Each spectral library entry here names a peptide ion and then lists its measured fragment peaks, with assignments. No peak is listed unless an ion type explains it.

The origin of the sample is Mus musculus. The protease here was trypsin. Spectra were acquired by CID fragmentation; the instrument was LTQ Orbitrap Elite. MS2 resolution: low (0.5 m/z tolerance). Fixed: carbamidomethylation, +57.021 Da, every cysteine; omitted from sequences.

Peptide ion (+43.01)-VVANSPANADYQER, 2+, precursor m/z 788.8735
242.26	14	b2
285.27	5	a3
313.34	9	b3
432.32	8	y3
496.43	14	b5-H2O
514.35	37	b5
595.47	19	y4
682.30	4	b7
710.65	18	y5
717.86	51	y13²⁺
781.64	7	y6
867.64	27	b9
895.61	17	y7
1063.53	100	y9
1064.59	7	y9+i
1132.66	10	y10-H2O
1150.79	21	y10
1246.81	5	y11-H2O
1247.67	5	y11-NH3
Certainty: fairly high